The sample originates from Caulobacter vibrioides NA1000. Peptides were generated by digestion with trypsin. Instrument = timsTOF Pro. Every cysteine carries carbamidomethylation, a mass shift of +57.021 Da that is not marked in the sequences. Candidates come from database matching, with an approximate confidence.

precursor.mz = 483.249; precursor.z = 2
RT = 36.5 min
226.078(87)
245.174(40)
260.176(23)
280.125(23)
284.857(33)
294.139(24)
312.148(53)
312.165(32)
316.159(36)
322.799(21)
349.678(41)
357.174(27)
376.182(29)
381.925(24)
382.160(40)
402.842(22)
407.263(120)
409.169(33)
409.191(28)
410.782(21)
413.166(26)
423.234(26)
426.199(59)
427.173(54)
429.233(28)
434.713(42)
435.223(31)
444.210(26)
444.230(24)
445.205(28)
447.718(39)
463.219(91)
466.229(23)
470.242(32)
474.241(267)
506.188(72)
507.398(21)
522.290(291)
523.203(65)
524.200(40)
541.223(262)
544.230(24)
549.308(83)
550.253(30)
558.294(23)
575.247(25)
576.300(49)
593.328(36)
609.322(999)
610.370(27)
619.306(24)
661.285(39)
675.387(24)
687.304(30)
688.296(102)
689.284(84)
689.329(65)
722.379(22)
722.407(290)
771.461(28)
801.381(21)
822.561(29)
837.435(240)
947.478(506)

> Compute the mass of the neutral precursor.
964.483 Da, i.e. (m/z − 1.00728) × 2.

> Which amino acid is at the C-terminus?
Lysine, K.

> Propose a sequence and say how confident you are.
QDLSDFLK (prob. 99%)

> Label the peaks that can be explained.
y5 at 609.322 | y4 at 522.290 | y6 at 722.407 | precursor-H2O++ at 474.241 | b5-H2O at 541.223 | y7 at 837.435 | y3 at 407.263 | b6-H2O at 688.296 | int. LSDF at 463.219 | b2-H2O at 226.078 | b6-NH3 at 689.284 | b4-H2O at 426.199 | b3 at 357.174 | b4 at 444.210 | b7-H2O at 801.381

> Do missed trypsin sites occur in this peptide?
None.